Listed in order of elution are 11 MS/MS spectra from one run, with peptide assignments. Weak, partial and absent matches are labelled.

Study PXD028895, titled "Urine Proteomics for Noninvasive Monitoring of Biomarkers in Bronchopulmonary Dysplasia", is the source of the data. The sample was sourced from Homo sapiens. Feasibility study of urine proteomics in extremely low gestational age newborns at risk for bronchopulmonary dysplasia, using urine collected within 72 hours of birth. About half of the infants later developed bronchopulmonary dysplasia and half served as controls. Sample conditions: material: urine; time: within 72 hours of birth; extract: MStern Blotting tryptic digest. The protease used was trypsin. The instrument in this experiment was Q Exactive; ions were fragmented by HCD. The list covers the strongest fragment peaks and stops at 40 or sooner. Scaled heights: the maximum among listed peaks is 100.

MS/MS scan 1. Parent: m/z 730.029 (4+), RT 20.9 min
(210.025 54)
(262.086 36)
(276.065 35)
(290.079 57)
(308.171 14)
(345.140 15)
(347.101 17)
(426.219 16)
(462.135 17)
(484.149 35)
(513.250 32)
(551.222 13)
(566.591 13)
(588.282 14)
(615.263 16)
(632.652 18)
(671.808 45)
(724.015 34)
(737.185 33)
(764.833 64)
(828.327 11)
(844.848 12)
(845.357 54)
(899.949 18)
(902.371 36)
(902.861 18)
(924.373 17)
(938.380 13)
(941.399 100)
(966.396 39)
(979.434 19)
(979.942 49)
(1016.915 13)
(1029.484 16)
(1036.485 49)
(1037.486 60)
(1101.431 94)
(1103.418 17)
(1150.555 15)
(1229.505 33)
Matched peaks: y4 426.219, y5 513.250, y9 941.399, y10 1101.431, y10 2+ 551.222, y11 1229.505, y11 2+ 615.263, y12 2+ 671.808, y14 2+ 764.833, y15 2+ 844.848, y16 2+ 902.371, y18 2+ 966.396, y19 2+ 1016.915, b2 290.079, b6 737.185, y9-NH3 924.373, a2 262.086, int. C[+57.0215]D 276.065, int. TGAD 345.140, int. ADC[+57.0215] 347.101, y15 2+ M+1 845.357
Top hit: C[+57.0215]EC[+57.0215]DDGFTGADC[+57.0215]GELKC[+57.0215]PNGC[+57.0215]SGHGR as its M+1 isotope (0.99)
Formula: C111H170N38O45S5
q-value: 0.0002
Protein's organism: Homo sapiens

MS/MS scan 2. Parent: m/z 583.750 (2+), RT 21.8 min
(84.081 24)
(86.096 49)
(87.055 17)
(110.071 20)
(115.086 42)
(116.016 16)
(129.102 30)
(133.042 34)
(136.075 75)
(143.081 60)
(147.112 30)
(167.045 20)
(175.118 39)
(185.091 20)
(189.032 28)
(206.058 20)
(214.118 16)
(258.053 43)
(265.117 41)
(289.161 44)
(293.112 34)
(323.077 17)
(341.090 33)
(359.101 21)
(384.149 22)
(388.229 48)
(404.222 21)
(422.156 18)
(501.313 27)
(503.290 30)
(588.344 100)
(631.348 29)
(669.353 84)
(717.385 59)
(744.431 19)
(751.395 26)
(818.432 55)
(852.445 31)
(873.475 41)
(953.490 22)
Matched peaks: y1 175.118, y2 289.161, y3 388.229, y4 501.313, y5 588.344, y6 717.385, y7 818.432, b1 189.032, immonium L/I 86.096, immonium N 87.055, immonium C(cam) 133.042
Top hit: [+27.9949]-C[+57.0215]C[+57.0215]TESLVNR (0.90)
Formula: C44H75N15O18S2
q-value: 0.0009

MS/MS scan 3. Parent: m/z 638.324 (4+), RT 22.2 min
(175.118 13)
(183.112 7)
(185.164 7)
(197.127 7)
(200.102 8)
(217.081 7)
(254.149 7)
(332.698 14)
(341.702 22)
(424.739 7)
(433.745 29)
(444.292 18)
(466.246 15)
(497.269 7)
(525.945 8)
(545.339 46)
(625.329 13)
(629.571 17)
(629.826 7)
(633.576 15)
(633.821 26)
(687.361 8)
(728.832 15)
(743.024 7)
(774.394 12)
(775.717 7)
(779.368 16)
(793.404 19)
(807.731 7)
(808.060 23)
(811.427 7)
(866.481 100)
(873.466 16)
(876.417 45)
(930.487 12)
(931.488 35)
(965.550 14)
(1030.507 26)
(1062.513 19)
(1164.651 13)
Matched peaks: y1 175.118, y4 444.292, y5 545.339, y6 2+ 341.702, y8 866.481, y8 2+ 433.745, y9 965.550, y11 1164.651, y21 3+ 807.731, y6-H2O 2+ 332.698, y8-H2O 2+ 424.739, parent-H2O 4+ 633.576, parent-NH3 4+ 633.821, int. PV 197.127, int. AQ 200.102, y21 3+ M+1 808.060
Top hit: KPVDEYKDC[+57.0215]HLAQVPSHTVVAR as its M+1 isotope (0.30); else KPVDEYKDC[+57.0215]HLAQ[+0.9840]VPSHTVVAR (0.20)
The extra dalton could be deamidation or an isotope peak.

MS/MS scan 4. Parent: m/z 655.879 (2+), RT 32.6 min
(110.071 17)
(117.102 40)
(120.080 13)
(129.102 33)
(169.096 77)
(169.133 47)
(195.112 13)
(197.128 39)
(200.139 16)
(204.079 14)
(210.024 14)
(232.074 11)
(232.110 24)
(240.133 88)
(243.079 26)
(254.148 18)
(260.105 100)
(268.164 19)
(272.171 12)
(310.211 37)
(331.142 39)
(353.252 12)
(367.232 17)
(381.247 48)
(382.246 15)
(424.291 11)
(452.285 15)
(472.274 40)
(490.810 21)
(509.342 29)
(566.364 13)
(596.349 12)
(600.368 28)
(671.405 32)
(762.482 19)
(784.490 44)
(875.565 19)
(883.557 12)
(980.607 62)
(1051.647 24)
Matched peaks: y5 472.274, y6 600.368, y7 671.405, y8 784.490, y9 883.557, y10 980.607, y10 2+ 490.810, y11 1051.647, b2 260.105, b3 331.142, a2 232.110, int. PGV 254.148, int. APV 268.164, int. PVL 310.211, int. PGVI 367.232, int. APVL 381.247, int. KPGV 382.246, int. PVLAK 509.342
Top hit: VC[+57.0215]APVLAKPGVIS (0.99)
Formula: C59H103N15O16S
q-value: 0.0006
Protein's organism: Homo sapiens

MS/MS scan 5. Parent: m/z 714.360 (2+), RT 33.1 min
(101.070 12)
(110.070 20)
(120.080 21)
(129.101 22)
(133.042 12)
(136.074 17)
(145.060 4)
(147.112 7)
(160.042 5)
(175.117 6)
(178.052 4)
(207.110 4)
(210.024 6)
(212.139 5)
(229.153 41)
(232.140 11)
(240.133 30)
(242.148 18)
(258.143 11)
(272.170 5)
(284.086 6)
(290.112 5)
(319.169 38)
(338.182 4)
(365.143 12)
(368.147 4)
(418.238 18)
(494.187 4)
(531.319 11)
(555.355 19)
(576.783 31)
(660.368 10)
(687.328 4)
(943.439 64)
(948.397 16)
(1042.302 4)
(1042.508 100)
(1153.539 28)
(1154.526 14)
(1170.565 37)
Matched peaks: y1 175.117, y2 232.140, y3 319.169, y4 418.238, y5 531.319, y6 660.368, y9 943.439, y10 1042.508, y11 1170.565, b2 145.060, b3 258.143, y11-NH3 1153.539, y11-H2O 2+ 576.783, b3-H2O 240.133, int. IQ 242.148, int. D[-18.0106]GE 284.086, immonium Q 101.070
Top hit: GSIQVD[-18.0106]GEELVSGR (0.75); else GSIQVDGE[-18.0106]ELVSGR (0.15)
Localization is not certain.
Protein's organism: Homo sapiens

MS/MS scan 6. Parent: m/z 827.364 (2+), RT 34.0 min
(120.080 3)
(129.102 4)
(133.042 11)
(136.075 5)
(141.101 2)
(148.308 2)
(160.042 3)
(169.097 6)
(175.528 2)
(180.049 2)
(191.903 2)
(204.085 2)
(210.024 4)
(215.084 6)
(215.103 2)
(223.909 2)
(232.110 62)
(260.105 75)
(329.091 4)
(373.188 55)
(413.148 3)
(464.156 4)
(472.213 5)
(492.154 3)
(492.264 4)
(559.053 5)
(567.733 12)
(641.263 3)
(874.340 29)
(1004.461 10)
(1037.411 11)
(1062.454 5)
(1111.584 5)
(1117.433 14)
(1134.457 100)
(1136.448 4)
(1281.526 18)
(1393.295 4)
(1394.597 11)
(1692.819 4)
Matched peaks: y5 472.213, y9 874.340, y10 1037.411, y11 1134.457, y11 2+ 567.733, y12 1281.526, y12 2+ 641.263, y13 1394.597, b2 260.105, b3 373.188, y1-H2O 129.102, y11-NH3 1117.433, a1 133.042, a2 232.110, immonium F 120.080, immonium Y 136.075
Top hit: C[+57.0215]VLFPYGGC[+57.0215]QGN[-17.0265]GNK (0.20); else C[+57.0215]VLFPYGGC[+57.0215]QGNGN[-17.0265]K (0.20)
Localization is not certain.

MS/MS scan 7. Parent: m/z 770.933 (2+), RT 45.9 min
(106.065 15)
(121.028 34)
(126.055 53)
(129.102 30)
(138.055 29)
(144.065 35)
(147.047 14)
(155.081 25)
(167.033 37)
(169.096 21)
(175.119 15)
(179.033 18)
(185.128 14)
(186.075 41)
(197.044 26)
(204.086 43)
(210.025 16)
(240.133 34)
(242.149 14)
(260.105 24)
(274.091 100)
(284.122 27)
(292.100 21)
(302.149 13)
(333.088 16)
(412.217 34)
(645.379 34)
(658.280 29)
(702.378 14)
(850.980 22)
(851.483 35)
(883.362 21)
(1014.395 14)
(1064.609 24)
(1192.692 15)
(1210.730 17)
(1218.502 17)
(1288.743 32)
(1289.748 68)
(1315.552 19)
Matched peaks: y7 702.378, y12 1210.730, b2 260.105, y12-H2O 1192.692
Top hit: VC[+57.0215]APVLAKPGVISVM (0.50)

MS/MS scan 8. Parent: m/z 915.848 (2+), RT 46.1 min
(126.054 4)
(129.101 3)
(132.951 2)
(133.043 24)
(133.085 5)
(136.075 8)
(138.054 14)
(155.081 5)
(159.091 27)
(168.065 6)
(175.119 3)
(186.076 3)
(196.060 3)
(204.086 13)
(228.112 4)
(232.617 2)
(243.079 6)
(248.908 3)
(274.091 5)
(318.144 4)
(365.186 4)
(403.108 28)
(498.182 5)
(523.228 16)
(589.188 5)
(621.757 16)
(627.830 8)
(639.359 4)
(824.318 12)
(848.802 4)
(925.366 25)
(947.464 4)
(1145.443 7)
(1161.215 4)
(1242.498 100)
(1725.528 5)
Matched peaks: y1 175.119, y4 523.228, y7 824.318, y8 925.366, y10 1145.443, y11 1242.498, y11 2+ 621.757, b2 243.079, b3 403.108, b4 589.188, int. PG 155.081, int. PGY 318.144, immonium C(cam) 133.043, immonium Y 136.075, immonium W 159.091
Top hit: C[+39.9949]VC[+57.0215]WPGYTGEDC[+57.0215]STR (0.75)

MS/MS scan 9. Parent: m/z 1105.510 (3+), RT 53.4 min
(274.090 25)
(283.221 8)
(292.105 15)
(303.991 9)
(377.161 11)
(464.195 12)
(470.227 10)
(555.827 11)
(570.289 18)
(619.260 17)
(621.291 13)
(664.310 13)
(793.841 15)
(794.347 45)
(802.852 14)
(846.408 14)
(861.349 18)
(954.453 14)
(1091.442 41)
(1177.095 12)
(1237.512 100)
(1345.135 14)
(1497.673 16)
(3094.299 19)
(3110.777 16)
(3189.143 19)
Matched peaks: y3 377.161, y10 1237.512, y10 2+ 619.260, y12 1497.673, b8 954.453, b14 2+ 802.852, y14-H2O 2+ 846.408, b11-H2O 2+ 621.291, b14-H2O 2+ 793.841, b14-NH3 2+ 794.347, int. PQTDK 570.289
Top hit: FTAFC[+57.0215]KAQGFTEDTIVFLPQTDKC[+57.0215]MTEQ as its M+1 isotope (0.60)

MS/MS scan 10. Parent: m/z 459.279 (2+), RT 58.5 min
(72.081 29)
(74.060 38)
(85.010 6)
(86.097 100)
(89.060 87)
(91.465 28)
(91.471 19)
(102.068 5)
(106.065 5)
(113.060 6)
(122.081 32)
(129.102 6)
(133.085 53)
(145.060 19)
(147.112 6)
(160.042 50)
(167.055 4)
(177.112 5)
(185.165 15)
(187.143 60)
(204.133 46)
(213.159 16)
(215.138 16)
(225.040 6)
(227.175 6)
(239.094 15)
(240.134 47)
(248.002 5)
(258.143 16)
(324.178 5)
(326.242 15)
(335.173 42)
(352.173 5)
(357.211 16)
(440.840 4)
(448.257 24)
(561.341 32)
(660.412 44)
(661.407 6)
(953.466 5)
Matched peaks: y1 147.112, y2 204.133, y3 335.173, y4 448.257, y5 561.341, y6 660.412, b1 145.060, b2 258.143, b3 357.211, y1-H2O 129.102, b2-H2O 240.134, int. LV-CO 185.165, int. LV 213.159, int. LL 227.175, int. LVL 326.242, immonium V 72.081, immonium T 74.060, immonium L/I 86.097
Top hit: [+43.0058]-TLVLLMGK (0.90)
Formula: C41H76N10O11S
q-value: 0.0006
Protein's organism: Homo sapiens

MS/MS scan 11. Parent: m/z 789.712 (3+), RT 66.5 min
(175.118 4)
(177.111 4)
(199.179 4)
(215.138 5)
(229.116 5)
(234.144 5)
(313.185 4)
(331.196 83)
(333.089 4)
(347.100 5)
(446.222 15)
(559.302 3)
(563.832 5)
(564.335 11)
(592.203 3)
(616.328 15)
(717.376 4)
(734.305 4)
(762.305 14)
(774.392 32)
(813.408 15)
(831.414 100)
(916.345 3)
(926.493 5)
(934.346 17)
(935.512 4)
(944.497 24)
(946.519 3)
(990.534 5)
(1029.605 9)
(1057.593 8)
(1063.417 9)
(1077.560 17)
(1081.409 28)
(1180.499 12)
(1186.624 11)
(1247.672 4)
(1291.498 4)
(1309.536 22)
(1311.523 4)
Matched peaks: y2 234.144, y3 331.196, y4 446.222, y5 559.302, y6 616.328, y7 717.376, y8 774.392, y9 831.414, y10 944.497, y11 1057.593, y12 1186.624, b6 592.203, b8 762.305, b10 934.346, b11 1081.409, b12 1180.499, b13 1309.536, y3-H2O 313.185, y9-H2O 813.408, y10-H2O 926.493, b10-H2O 916.345, b11-H2O 1063.417, b13-H2O 1291.498, a8 734.305, int. VE 229.116, int. GC[+57.0215]E 347.100
Top hit: SSAGC[+57.0215]EGIGDFVELLGGTGLDPSK as its M+1 isotope (0.99)
Formula: C100H160N26O38S
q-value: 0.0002
Protein's organism: Homo sapiens